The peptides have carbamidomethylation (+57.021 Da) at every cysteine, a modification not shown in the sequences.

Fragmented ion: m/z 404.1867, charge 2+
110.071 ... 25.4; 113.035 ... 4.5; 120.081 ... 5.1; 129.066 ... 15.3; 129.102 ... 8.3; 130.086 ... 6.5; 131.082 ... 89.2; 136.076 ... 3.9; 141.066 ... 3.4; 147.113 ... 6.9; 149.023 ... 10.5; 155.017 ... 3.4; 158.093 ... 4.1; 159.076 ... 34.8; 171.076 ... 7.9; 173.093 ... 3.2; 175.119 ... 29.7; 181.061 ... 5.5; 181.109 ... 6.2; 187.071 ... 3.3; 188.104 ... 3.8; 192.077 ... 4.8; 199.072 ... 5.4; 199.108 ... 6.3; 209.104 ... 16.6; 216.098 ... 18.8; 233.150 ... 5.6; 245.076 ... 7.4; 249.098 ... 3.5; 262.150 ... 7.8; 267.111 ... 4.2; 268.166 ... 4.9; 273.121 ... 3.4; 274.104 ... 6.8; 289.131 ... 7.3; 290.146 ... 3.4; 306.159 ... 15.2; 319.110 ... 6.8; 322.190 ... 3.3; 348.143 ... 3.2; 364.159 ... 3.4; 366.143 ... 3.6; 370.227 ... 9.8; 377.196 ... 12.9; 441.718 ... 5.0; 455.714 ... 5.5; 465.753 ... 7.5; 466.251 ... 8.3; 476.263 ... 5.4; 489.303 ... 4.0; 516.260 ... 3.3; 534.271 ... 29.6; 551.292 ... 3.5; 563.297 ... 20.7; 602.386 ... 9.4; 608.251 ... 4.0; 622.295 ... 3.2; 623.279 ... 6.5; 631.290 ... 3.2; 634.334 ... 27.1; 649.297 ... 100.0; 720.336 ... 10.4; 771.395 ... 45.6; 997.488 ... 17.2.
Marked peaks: 131.082 -> a2 | 141.066 -> b2-H2O | 158.093 -> y1-NH3 | 159.076 -> b2 | 175.119 -> y1 | 187.071 -> int(AD) | 245.076 -> int(DE) | 274.104 -> b3 | 289.131 -> y2-NH3 | 306.159 -> y2 | 516.260 -> y4-H2O | 534.271 -> y4 | 631.290 -> y5-H2O | 649.297 -> y5 | 720.336 -> y6
Proposed peptides: {"SADEVMR": "98%"}
PTMs: none | Elemental formula: C31H54N10O13S | Mass error: -0.5 ppm | Intensity explained: 45% | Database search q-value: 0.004 | Measured neutral mass: 806.359 Da | Termini: one end was not made by the enzyme | Residues the ladder does not order: E4-V5

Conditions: This sample is of Homo sapiens origin. Sample details: strain: HEK293T; material: cell lysate immunoprecipitate; genotype: overexpression of tagged ZMYND8, ubiquitin and SPOP. Peptides were generated by digestion with trypsin. Mass spectrometer: LTQ Orbitrap Elite. These are deconvoluted peaks, so an ion of higher charge, the precursor included, can appear at its 1+ m/z.